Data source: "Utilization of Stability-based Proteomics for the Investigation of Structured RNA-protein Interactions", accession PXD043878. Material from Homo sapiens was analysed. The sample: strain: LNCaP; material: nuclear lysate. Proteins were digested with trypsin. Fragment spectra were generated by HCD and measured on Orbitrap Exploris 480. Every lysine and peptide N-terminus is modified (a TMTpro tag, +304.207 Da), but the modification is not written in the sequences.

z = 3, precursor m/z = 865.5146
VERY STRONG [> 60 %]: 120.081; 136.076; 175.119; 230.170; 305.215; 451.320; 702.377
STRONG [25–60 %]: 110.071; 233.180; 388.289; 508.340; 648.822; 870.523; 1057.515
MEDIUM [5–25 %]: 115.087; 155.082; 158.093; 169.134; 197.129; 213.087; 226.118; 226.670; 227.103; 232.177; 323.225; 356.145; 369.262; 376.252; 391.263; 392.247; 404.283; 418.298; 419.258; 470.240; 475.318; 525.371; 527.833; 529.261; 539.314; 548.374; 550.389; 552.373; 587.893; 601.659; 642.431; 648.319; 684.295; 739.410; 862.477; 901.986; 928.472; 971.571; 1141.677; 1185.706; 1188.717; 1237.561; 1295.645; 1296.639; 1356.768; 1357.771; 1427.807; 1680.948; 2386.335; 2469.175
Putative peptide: KLGM(+15.99)IAGGTGITPMLQLIR
Estimated confidence: 90%
Chemical formula: C103[13C]14H206N26[15N]4O30S2
Calculated monoisotopic mass: 2593.5309 Da
Bonds covered: 9 of 18
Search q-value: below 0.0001
Order not fixed by the main ion series: L2-M4, G7-T9, G10-I11, P13-M14, L15-I18
Peaks accounted for:
158.093,y1-NH3
175.119,y1
305.215,intact tag
369.262,b1^2
527.833,b4^2
642.431,y5
870.523,y7
971.571,y8
1141.677,y10
1356.768,y13
1357.771,y13+i
1427.807,y14
1680.948,y17-CH4SO